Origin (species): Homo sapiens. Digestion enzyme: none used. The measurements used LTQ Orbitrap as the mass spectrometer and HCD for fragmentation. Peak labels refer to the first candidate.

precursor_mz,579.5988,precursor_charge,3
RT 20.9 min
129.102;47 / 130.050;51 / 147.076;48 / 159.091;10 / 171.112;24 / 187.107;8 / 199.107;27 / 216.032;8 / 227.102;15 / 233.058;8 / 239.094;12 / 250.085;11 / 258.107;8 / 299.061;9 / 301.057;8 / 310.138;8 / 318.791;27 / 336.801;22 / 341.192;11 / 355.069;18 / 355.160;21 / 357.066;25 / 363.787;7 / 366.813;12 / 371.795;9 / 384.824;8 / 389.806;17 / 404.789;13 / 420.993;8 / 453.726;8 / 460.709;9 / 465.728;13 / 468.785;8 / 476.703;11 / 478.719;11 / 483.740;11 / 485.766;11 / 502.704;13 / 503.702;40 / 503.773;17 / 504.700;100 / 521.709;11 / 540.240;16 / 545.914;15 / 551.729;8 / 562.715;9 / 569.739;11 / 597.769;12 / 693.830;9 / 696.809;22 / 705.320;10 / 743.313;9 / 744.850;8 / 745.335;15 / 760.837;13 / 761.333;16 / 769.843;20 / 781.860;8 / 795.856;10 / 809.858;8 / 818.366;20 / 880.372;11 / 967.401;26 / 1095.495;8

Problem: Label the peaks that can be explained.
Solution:
130.050 y1-NH3
147.076 y1
199.107 b2
967.401 y8
171.112 a2
696.809 y11-NH3 2+
355.160 int(PEQ)
769.843 y12 2+
818.366 y13 2+
761.333 y12-NH3 2+
545.914 y13 3+
760.837 y12-H2O 2+
250.085 y2
880.372 y7
795.856 b13 2+
159.091 immonium W
705.320 y11 2+
743.313 y6
233.058 y2-NH3
1095.495 y9
809.858 y13-NH3 2+
310.138 b3-H2O

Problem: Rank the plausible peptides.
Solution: TPEQWKSHRSYSCQ
How sure: confident, 99%